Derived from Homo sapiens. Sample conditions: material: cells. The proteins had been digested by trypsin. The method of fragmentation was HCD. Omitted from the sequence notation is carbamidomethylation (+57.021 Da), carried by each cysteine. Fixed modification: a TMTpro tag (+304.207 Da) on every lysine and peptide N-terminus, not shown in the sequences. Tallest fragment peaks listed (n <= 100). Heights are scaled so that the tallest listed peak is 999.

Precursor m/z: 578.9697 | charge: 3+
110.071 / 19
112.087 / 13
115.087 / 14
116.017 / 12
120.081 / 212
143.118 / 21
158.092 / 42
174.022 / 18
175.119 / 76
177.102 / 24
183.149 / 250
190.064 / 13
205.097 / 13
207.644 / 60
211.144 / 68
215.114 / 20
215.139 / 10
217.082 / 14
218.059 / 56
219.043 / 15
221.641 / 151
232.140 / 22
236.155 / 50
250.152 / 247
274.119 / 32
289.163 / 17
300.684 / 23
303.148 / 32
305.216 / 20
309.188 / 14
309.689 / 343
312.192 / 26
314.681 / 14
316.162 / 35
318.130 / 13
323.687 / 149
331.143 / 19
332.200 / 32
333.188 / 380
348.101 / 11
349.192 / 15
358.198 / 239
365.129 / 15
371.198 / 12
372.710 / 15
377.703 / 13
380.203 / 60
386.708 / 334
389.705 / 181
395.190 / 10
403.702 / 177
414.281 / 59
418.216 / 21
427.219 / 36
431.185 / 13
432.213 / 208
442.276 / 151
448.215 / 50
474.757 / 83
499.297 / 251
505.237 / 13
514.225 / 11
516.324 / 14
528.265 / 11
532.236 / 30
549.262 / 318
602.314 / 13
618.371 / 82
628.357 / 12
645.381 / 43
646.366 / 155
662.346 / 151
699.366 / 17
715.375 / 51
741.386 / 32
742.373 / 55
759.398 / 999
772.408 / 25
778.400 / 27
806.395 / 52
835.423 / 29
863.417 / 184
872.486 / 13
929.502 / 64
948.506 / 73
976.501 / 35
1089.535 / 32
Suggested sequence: HGFCGIPITDTGR
Certainty: firm
Elemental formula: C69[13C]7H120N20[15N]2O22S
Calculated monoisotopic mass: 1733.8844 Da
Precursor error: +1.7 ppm
Explained intensity: 75%
Backbone bonds with an ion: 12 of 12
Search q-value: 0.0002
From protein: Inosine-5'-monophosphate dehydrogenase 2 (IMPDH2, P12268)
Residues: 137-149
Organism: Homo sapiens
Stretches of unproven order: none
Fragment annotation:
175.119 → y1
232.140 → y2
333.188 → y3
448.215 → y4
549.262 → y5
662.346 → y6
759.398 → y7
380.203 → y7++
872.486 → y8
929.502 → y9
1089.535 → y10
442.276 → b1
221.641 → b1++
499.297 → b2
250.152 → b2++
646.366 → b3
323.687 → b3++
806.395 → b4
403.702 → b4++
863.417 → b5
432.213 → b5++
976.501 → b6
158.092 → y1-NH3
215.114 → y2-NH3
316.162 → y3-NH3
431.185 → y4-NH3
532.236 → y5-NH3
741.386 → y7-H2O
742.373 → y7-NH3
371.198 → y7-H2O++
628.357 → b3-H2O
314.681 → b3-H2O++
414.281 → a1
618.371 → a3
778.400 → a4
835.423 → a5
948.506 → a6
177.102 → internal-GF-CO
183.149 → internal-IP-CO
190.064 → internal-CG-CO
205.097 → internal-GF
211.144 → internal-IP
215.139 → internal-IT
217.082 → internal-TD
218.059 → internal-CG
312.192 → internal-PIT
318.130 → internal-TDT
331.143 → internal-CGI
365.129 → internal-GFC
427.219 → internal-PITD
528.265 → internal-PITDT
110.071 → imm H
112.087 → imm R-NH3
120.081 → imm F
305.216 → whole tag